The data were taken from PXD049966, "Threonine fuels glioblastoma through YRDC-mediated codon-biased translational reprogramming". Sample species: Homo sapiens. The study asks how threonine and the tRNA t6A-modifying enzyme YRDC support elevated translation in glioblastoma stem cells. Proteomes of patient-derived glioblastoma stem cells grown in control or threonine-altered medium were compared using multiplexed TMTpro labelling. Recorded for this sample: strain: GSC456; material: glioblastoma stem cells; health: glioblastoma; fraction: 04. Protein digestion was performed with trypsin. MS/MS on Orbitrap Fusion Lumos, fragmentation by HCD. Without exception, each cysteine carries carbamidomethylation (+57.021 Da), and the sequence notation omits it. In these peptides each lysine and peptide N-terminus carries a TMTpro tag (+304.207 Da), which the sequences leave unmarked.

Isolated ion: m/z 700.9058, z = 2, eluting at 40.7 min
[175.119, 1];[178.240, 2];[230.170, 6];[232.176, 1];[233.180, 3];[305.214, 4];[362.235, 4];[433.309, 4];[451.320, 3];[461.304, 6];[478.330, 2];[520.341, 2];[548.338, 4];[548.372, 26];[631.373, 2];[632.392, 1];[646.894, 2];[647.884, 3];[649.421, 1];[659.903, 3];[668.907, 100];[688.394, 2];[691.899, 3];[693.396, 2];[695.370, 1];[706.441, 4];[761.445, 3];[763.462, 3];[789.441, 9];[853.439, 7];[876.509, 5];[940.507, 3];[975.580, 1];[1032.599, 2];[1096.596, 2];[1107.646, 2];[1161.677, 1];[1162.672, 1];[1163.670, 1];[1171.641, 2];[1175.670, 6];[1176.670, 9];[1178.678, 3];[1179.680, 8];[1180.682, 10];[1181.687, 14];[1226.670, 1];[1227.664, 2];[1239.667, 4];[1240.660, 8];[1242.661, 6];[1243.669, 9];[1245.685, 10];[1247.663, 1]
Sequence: GVSM(+15.99)GTPK (confident)
PTMs: oxidation on M4; Molecular formula: C48[13C]14H107N11[15N]4O18S; Calculated mass: 1399.7990 Da; Intensity explained: 59%; Bonds covered: 7 of 7; Protein match: Cation-independent mannose-6-phosphate receptor (IGF2R, P11717); Protein positions: 1769-1776; Taxon: Homo sapiens; Observed mass: 1399.797 Da
Assignments: 668.91 = parent-CH4SO++ | 548.37 = y2 | 789.44 = b6-CH4SO | 853.44 = b6 | 461.30 = b2 | 876.51 = y6-CH4SO | 362.24 = b1 | 433.31 = a2 | 706.44 = y4 | 305.21 = whole tag | 548.34 = b3 | 451.32 = y1 | 940.51 = y6 | 691.90 = parent-H2O++ | 631.37 = b4-CH4SO | 520.34 = a3 | 688.39 = b5-CH4SO | 632.39 = y3-NH3 | 649.42 = y3 | 975.58 = y7-CH4SO | 695.37 = b4